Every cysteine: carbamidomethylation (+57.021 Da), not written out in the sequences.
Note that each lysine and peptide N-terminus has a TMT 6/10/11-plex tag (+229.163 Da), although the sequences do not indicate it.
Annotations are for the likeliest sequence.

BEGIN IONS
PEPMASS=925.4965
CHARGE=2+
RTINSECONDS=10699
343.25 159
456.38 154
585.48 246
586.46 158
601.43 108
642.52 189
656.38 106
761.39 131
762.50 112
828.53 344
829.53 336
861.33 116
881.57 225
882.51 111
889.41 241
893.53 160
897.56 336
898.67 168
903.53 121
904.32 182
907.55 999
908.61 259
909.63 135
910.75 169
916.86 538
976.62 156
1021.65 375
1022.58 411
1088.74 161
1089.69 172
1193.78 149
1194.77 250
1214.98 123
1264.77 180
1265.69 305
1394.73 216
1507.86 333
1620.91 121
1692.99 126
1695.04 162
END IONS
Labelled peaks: 601.43 = y5; 761.39 = y6 +C; 1021.65 = y8 +FI; 1193.78 = y10 +GD; 1264.77 = y11 +A; 343.25 = b1 +L; 585.48 = b3 +LE; 656.38 = b4 +A; 828.53 = b6 +GD; 1088.74 = b8 +FI; 456.38 = b2 or y4-NH3
Proposed sequence: LLEAGDFICQALNR selected as M+1 90%; alternatively LLEDEFIIDRSDR 5%
Another sequence also explains some of the peaks.
PTMs: only the fixed ones | Stretches of unproven order: L2-E3, G5-D6, F7-I8, Q10-R14

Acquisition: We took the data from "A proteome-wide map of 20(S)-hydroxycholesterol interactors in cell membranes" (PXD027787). Sample origin: Mus musculus. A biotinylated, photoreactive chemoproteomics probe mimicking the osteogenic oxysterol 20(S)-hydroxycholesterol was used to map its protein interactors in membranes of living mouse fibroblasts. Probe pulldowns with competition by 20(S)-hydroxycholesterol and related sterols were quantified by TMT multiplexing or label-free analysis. Protease for the digest: trypsin. Fragmentation mode: CID. MS2 resolution: low (0.5 m/z tolerance).